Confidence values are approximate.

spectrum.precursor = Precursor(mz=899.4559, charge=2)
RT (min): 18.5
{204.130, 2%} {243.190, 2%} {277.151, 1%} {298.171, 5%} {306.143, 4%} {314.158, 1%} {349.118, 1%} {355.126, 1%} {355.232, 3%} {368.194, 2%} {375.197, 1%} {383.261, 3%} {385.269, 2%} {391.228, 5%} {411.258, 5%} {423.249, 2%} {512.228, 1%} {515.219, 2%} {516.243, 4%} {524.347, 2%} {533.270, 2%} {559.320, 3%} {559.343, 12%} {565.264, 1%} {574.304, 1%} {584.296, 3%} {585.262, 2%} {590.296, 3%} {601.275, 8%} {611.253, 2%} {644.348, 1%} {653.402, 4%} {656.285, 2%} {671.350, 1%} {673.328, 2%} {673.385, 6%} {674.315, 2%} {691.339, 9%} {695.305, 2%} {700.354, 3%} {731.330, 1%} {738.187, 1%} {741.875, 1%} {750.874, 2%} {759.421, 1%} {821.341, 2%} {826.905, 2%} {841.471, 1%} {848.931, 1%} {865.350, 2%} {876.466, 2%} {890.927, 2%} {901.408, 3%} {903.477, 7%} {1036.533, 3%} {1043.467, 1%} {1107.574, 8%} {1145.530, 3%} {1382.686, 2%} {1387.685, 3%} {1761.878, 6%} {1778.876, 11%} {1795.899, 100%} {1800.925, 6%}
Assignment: TGFLNSAGFTENPTTIK
Chance of being right: 90%
Precursor error: +1.5 ppm; Bond coverage: 7 of 16; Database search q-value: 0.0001; Organism: Saccharomyces cerevisiae; Observed mass: 1796.897 Da; Order taken from the database: G2-F3, L4-N5, S6-A7, G8-F9, T10-E11, P13-K17
Ion assignments: 306.143 b3, 516.243 b5-NH3, 533.270 b5, 559.343 y5, 673.328 b7-H2O, 673.385 y6, 674.315 b7-NH3, 691.339 b7, 731.330 b8-NH3, 848.931 y16++, 903.477 y8, 1107.574 y10

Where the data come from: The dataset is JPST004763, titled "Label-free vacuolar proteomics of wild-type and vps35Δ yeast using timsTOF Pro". Organism of origin: Saccharomyces cerevisiae. Experimental condition: strain: BY4741; material: isolated vacuoles; genotype: vps35 deletion; time: stationary phase. Proteins were digested with trypsin. The measurements were made on timsTOF Pro.